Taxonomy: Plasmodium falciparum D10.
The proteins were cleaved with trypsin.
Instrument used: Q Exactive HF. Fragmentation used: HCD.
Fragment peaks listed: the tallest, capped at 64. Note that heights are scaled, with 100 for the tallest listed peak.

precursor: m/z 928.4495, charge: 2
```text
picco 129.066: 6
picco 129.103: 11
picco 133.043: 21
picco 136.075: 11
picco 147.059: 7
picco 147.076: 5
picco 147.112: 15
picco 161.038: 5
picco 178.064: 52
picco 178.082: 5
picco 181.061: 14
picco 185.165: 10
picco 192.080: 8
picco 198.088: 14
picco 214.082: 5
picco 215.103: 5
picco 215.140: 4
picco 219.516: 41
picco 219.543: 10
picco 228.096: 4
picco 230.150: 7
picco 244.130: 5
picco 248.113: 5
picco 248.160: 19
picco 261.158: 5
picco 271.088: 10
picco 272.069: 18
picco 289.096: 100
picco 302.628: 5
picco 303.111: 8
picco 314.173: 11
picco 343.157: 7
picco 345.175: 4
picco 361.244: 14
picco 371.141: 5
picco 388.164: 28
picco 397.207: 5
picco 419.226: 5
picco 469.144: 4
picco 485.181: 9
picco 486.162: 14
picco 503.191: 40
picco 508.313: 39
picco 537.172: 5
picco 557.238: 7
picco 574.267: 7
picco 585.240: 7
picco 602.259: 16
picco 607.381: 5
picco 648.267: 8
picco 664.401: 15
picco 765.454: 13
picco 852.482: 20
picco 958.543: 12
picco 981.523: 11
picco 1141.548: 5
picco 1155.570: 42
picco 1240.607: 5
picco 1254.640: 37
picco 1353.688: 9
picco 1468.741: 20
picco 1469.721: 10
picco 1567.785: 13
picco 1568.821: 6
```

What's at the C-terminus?
K = lysine.

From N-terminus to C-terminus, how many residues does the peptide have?
Residue count: 16.

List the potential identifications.
- C[Carbamidomethyl]QVDVVC[Propionamide]ESTGVFLTK (very likely)

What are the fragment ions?
y1-H2O = 129.10, a1 = 133.04, y1 = 147.11, internal VD = 215.10, internal LT = 215.14, y2-H2O = 230.15, y2 = 248.16, internal FL = 261.16, b2-H2O = 271.09, b2-NH3 = 272.07, b2 = 289.10, internal VDV = 314.17, internal STGV = 345.18, y3 = 361.24, b3-NH3 = 371.14, b3 = 388.16, b4-H2O = 485.18, b4-NH3 = 486.16, b4 = 503.19, y4 = 508.31, a5 = 574.27, b5 = 602.26, y5 = 607.38, y6 = 664.40, y7 = 765.45, y8 = 852.48, y9 = 981.52, y10 = 1155.57, y11 = 1254.64, y13 = 1468.74

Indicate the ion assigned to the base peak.
The peak at m/z 289.096 is assigned to b2, which represents the first 2 residues (CQ), charge 1+.

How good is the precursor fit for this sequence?
From the calculated m/z, 928.4501, an error of -0.6 ppm follows.

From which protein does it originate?
Glyceraldehyde-3-phosphate dehydrogenase (Q8T6B1), residues 90 to 105; the same sequence is also encoded elsewhere (other genes: 2).